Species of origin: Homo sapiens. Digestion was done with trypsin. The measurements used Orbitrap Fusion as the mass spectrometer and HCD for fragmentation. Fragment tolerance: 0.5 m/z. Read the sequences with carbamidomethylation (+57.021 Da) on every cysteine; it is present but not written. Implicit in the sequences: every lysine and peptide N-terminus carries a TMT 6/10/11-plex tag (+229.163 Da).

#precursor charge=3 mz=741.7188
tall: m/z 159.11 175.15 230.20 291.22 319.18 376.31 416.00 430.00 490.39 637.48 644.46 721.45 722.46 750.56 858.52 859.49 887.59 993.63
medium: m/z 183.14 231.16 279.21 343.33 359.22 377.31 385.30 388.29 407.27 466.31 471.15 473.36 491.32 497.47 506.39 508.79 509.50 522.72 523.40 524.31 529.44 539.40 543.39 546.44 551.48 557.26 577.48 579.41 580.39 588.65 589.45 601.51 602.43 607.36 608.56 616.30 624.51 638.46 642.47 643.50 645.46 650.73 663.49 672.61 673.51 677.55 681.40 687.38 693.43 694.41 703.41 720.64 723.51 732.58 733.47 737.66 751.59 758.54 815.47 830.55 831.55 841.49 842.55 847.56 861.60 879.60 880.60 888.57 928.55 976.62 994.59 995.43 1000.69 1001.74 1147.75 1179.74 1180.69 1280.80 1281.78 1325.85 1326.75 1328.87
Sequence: EFTNHWWNELFNK [almost certain]
Molecular formula: C100[13C]8H149N23[15N]2O26
Precursor error: +1.4 ppm
Share of listed intensity explained: 46%
Cleavages seen: 12 of 12
Source protein: G patch domain-containing protein 4 (GPATCH4, Q5T3I0)
Position in protein: 59-71
Observed mass: 2222.135 Da
Order not fixed by the main ion series: none
Identified fragments: immonium W 159.11; y3²⁺ 319.18; b1 359.22; y1 376.31; y1 13C 377.31; b5²⁺ 430.00; y2-NH3 473.36; y2 490.39; y2 13C 491.32; y6²⁺ 497.47; b2 506.39; a3 579.41; b3 607.36; y3 637.48; y3 13C 638.46; a4 693.43; b4-H2O 703.41; b4 721.45; b4 13C 722.46; y4-NH3 733.47; b9²⁺ 737.66; y4 750.56; y4 13C 751.59; a5 830.55; b5-NH3 841.49; b5 858.52; y5-H2O 861.60; y5 879.60; y5 13C 880.60; y6 993.63; y6 13C 994.59; y7 1179.74; y7 13C 1180.69